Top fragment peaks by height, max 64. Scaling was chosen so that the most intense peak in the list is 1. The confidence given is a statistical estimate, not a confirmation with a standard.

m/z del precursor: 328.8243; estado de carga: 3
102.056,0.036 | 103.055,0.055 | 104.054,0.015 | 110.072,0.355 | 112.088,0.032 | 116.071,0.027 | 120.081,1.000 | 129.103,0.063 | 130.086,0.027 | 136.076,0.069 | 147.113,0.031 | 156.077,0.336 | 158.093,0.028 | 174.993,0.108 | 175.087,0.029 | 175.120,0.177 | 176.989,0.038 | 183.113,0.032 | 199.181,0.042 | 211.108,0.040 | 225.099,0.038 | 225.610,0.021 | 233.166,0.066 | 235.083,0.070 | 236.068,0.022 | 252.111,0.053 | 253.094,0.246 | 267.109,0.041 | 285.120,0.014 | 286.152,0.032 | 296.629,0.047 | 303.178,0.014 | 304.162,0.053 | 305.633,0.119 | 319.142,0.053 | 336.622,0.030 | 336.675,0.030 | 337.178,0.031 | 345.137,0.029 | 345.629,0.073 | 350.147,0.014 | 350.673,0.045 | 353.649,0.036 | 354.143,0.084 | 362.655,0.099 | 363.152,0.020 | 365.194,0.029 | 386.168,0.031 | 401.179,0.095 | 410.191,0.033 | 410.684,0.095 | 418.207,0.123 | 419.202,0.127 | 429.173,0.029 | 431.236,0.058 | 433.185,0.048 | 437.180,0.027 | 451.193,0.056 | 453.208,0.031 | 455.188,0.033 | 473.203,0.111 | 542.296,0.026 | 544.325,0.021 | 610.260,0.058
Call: FLNHSTEH
Match confidence: confident
Mods: none | Calculated monoisotopic mass: 983.4461 Da | Intensity explained: 58% | Backbone bonds with an ion: 7 of 7 | Protein: Histamine N-methyltransferase (HNMT, P50135) | Position in protein: 22-29 | Taxon: Homo sapiens | Measured neutral mass: 983.451 Da | Residues whose order the peaks leave open: none
Fragment ions:
102.056	immonium E
110.072	immonium H
120.081	immonium F
156.077	y1+
225.099	HS internal
233.166	a2+
252.111	NH internal
267.109	y2-H2O+
285.120	y2+
296.629	y5-H2O++
305.633	y5++
350.673	b6++
353.649	y6-H2O++
354.143	y6-NH3++
362.655	y6++
365.194	LNH internal
386.168	y3+
410.191	y7-H2O++
410.684	y7-NH3++
419.202	y7++
455.188	y4-H2O+
473.203	y4+
610.260	y5+

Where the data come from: The sample was obtained from Homo sapiens. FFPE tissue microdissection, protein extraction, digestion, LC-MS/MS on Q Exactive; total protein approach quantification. The sample: material: colorectal tissue, microdissected cells (FFPE); clinical group: cancer. Precursors were fragmented using HCD.